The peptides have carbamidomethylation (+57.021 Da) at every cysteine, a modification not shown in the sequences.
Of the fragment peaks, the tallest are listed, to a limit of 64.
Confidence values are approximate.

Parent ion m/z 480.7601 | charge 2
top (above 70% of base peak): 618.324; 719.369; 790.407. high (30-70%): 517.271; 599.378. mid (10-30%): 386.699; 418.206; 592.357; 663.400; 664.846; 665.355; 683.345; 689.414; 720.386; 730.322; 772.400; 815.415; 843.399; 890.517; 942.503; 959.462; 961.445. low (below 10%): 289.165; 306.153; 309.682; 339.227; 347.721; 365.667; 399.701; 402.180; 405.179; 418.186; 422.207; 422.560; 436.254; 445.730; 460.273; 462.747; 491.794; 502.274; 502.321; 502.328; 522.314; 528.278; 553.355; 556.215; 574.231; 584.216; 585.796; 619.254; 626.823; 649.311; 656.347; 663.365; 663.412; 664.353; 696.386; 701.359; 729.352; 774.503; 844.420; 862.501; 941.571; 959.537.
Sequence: GLATTVENR
Probability: 99%
Modifications: none
Theoretical neutral mass: 959.5036 Da
Precursor error: +2.1 ppm
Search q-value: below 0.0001
From protein: Class A beta-lactamase-related serine hydrolase (D1632_04135, A0A3M7LGF2)
Residues: 326-334
Protein's organism: Chryseobacterium nematophagum
Neutral mass: 959.506 Da
Stretches of unproven order: G1-L2, N8-R9
Annotation: y5 (618.324) | y6 (719.369) | y7 (790.407) | y4 (517.271) | y3 (418.206) | y7-H2O (772.400) | y7-H2O++ (386.699) | y6-H2O (701.359) | y2 (289.165)

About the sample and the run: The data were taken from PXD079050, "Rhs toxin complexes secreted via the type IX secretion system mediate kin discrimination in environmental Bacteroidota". The origin of the sample is Chryseobacterium nematophagum. Experimental condition: material: culture supernatant (secreted proteins); genotype: wild type; time: overnight culture; extract: TCA precipitation. Peptides were produced with trypsin as the protease. Instrument = timsTOF HT.